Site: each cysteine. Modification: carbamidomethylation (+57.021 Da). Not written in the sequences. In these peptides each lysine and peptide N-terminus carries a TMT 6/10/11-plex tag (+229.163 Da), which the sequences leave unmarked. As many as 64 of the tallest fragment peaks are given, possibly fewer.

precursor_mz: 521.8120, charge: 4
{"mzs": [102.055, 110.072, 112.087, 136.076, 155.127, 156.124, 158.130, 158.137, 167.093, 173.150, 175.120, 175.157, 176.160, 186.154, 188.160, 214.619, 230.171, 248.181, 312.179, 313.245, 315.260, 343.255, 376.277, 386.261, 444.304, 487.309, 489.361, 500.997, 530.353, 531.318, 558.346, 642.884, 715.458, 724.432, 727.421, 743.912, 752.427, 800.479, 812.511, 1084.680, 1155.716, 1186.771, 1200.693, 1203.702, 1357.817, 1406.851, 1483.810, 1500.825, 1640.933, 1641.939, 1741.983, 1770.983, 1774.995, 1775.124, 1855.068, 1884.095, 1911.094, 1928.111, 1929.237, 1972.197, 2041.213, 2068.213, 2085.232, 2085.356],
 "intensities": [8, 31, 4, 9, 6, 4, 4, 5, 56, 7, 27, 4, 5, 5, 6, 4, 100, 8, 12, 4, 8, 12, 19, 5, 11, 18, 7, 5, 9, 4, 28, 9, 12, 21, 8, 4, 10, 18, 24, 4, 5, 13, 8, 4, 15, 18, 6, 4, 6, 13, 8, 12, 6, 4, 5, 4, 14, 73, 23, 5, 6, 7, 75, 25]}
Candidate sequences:
* LTPADKAEHMKR: high
Mass error: +0.4 ppm
Share of listed intensity explained: 30%
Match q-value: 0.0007
From protein: Lipid droplet-regulating VLDL assembly factor AUP1 (AUP1, Q9Y679)
Protein's organism: Homo sapiens
Observed mass: 2083.219 Da
Peak annotations:
mz,ion
175.120,y1
800.479,y4
1357.817,y7
1640.933,y10
1741.983,y11
343.255,b1
444.304,b2
727.421,b5
1084.680,b6
1155.716,b7
642.884,b8^2+
315.260,a1
102.055,E immonium
110.072,H immonium
112.087,R-NH3 immonium
230.171,tag ion

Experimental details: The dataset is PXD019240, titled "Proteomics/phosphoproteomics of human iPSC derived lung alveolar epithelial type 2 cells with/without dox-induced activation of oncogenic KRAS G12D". The biological source of the sample is Homo sapiens. The sample: strain: iPSC line with NKX2-1 GFP and SFTPC tdTomato reporters; material: iPSC-derived alveolar epithelial type 2 cells; genotype: doxycycline-inducible KRAS G12D in AAVS1; extract: whole proteome; tmt mix: doxycycline vs vehicle. The peptides come from proteins digested with trypsin. MS instrument: Q Exactive HF-X. Processing: isotope clusters collapsed and converted to charge 1; other peaks left as measured.